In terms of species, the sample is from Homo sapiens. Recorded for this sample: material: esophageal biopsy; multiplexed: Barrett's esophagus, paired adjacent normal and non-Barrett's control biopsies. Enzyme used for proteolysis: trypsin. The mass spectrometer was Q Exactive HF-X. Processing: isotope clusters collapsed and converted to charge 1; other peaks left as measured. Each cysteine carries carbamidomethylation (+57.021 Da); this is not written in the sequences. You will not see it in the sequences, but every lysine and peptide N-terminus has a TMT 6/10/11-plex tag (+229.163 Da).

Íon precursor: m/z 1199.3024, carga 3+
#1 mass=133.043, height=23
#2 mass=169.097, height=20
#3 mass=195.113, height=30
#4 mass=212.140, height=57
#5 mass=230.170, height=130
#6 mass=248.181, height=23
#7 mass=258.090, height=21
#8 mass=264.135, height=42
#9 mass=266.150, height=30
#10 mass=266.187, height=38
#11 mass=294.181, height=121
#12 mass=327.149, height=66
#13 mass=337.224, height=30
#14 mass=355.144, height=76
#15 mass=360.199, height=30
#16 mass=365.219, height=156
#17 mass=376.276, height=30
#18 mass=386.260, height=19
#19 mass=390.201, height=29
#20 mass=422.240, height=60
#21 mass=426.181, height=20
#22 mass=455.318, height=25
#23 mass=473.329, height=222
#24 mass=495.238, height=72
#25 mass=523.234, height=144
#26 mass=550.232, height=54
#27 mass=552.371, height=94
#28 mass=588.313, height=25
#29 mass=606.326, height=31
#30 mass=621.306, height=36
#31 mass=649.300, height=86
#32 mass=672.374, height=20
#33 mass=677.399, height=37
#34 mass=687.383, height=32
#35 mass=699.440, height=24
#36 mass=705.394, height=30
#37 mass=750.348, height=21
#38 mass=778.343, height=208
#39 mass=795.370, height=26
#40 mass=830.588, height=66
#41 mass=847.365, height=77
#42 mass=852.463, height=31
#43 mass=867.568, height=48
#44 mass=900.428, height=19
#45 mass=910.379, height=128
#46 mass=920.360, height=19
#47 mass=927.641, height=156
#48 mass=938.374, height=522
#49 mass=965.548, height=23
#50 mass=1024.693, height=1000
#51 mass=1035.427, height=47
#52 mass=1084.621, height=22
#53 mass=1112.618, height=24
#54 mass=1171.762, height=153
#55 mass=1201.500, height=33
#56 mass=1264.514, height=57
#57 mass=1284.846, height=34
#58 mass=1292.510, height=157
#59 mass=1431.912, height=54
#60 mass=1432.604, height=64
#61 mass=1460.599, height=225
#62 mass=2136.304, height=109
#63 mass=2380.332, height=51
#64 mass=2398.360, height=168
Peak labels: 376.276 -> y1, 473.329 -> y2, 830.588 -> y3, 927.641 -> y4, 1024.693 -> y5, 1171.762 -> y6, 1284.846 -> y7, 1431.912 -> y8, 2136.304 -> y16, 390.201 -> b1, 550.232 -> b2, 649.300 -> b3, 778.343 -> b4, 938.374 -> b5, 1035.427 -> b6, 1292.510 -> b8, 1460.599 -> b10, 455.318 -> y2-H2O, 920.360 -> b5-H2O, 621.306 -> a3, 750.348 -> a4, 910.379 -> a5, 1264.514 -> a8, 1432.604 -> a10, 169.097 -> PA internal, 195.113 -> PP internal, 258.090 -> CP internal, 266.150 -> PAP internal, 294.181 -> PPV internal, 355.144 -> CPP internal, 365.219 -> APPV internal, 422.240 -> PPVAG internal, 426.181 -> PCPA internal, 523.234 -> PPCPA internal, 552.371 -> PPK internal, 699.440 -> FPPK internal, 133.043 -> imm(C(cam)), 230.170 -> whole tag
Match: CCVECPPCPAPPVAGPSVFLFPPKPK
Conf.: almost certain
Mods: only the fixed ones
Calculated mass: 3594.8832 Da
Error: +0.6 ppm
Cleavages seen: 16 of 25
Protein: Immunoglobulin heavy constant gamma 2 (IGHG2, P01859)
Order not fixed by the main ion series: P7-C8, P9-A10, P11-V18